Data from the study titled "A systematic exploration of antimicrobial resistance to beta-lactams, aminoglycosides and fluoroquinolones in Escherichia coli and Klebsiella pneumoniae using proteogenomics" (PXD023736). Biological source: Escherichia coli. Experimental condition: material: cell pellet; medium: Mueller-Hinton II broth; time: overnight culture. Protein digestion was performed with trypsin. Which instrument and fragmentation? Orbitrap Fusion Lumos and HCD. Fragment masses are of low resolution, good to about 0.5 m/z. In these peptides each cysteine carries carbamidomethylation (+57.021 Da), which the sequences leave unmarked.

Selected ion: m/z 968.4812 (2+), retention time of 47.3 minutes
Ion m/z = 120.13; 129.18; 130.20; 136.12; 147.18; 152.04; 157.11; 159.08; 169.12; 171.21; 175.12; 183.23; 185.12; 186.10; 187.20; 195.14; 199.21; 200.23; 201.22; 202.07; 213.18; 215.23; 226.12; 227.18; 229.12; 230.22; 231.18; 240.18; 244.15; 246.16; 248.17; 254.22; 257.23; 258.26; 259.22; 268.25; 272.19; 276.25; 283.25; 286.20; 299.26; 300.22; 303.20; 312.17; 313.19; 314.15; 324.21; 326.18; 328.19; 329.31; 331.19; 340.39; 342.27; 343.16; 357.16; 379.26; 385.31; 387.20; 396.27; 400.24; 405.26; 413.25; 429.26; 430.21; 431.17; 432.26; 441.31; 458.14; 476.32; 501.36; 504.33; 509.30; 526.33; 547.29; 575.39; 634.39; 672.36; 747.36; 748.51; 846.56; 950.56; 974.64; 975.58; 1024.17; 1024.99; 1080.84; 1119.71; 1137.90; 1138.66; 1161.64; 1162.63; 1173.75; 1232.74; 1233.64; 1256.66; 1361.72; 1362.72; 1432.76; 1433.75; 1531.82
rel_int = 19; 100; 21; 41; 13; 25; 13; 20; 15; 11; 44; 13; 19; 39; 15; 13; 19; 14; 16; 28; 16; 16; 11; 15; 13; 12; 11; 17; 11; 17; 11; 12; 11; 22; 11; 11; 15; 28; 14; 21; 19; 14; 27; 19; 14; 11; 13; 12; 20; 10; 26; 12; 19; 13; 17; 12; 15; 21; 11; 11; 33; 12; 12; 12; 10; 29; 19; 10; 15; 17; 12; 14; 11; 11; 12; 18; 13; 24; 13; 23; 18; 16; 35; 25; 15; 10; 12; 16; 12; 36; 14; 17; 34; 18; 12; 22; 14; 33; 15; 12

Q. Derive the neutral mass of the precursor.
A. M = (m/z − 1.00728) × 2 = 1934.948 Da.

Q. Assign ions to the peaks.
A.
m/z 175.12: y1
m/z 303.20: y2
m/z 432.26: y3
m/z 547.29: y4
m/z 634.39: y5
m/z 747.36: y6
m/z 846.56: y7
m/z 975.58: y8
m/z 1161.64: y9
m/z 1232.74: y10
m/z 1361.72: y11
m/z 1432.76: y12
m/z 1531.82: y13
m/z 276.25: b2
m/z 405.26: b3
m/z 504.33: b4
m/z 575.39: b5
m/z 286.20: y2-NH3
m/z 258.26: b2-H2O
m/z 387.20: b3-H2O
m/z 248.17: a2
m/z 476.32: a4
m/z 159.08: immonium W
m/z 748.51: y6 M+1
m/z 1162.63: y9 M+1
m/z 1233.64: y10 M+1
m/z 1362.72: y11 M+1
m/z 1433.75: y12 M+1

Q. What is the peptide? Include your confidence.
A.
1. FKEVAEAWEVLSDEQR: 99%

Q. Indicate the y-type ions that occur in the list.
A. y1, y2, y3, y4, y5, y6, y7, y8, y9, y10, y11, y12 and y13.

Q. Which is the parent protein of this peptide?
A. Curved DNA-binding protein (cbpA, Q7AFV7), residues 46 to 61.